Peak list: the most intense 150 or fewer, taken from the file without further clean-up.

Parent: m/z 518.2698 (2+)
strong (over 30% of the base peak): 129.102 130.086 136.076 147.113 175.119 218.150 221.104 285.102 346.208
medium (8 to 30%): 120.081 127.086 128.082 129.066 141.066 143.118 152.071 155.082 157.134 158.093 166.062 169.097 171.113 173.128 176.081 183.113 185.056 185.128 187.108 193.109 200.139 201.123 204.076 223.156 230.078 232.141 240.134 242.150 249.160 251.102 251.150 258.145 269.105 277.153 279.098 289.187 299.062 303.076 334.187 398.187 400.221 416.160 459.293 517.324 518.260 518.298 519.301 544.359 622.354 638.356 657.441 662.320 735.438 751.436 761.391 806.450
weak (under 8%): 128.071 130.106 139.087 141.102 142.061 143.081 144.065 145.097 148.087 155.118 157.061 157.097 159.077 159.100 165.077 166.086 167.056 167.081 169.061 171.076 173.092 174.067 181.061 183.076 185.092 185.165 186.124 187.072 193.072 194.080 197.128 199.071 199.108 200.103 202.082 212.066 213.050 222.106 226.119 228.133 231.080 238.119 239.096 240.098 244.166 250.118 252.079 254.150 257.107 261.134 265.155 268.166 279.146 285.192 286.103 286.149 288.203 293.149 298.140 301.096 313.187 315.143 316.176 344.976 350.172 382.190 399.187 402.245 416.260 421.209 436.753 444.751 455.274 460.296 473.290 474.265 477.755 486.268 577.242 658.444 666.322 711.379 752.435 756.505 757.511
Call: no peptide assigned

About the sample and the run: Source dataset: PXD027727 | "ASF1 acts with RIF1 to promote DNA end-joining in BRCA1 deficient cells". The sample under study is from Homo sapiens. Recorded for this sample: strain: HEK293T; material: cells; genotype: overexpression of SFB-tagged ASF1B; treatment: bait: SFB-ASF1B; extract: tandem affinity purification. Digest: trypsin. Mass spectrometer: Q Exactive HF. Fragmentation method: HCD.